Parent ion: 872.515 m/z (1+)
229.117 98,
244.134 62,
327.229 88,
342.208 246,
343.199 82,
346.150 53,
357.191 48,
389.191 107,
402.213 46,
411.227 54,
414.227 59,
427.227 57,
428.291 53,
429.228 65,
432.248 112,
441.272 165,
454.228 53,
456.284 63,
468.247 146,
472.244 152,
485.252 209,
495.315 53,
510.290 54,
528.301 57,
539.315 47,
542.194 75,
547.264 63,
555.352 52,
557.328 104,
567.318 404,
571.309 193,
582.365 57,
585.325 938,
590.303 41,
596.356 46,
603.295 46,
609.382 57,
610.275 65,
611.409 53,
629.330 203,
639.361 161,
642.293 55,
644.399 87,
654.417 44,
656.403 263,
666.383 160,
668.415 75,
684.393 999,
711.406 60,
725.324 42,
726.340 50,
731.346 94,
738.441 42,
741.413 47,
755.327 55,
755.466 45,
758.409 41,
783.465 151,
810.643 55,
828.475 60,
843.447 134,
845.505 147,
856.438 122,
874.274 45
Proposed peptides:
  VELVSGVVA (very strong)
PTMs: none; Theoretical neutral mass: 871.5015 Da; Intensity explained: 53%; From protein: Synaptic vesicle membrane protein VAT-1 homolog (VAT1, Q99536); Residues: 335-343; Species: Homo sapiens; Observed mass: 871.508 Da; Stretches of unproven order: V1-E2
Labelled peaks: y_5 (432.248); y_7 (644.399); b_2 (229.117); b_3 (342.208); b_4 (441.272); b_5 (528.301); b_6 (585.325); b_7 (684.393); b_8 (783.465); y_5-H2O (414.227); b_5-H2O (510.290); b_6-H2O (567.318); b_7-H2O (666.383); a_6 (557.328); a_7 (656.403); a_8 (755.466); internal-VSG (244.134); internal-VSGV (343.199)

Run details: The sample was sourced from Homo sapiens. Note that the peptides were measured with no protease digestion. Acquisition was done on timsTOF SCP.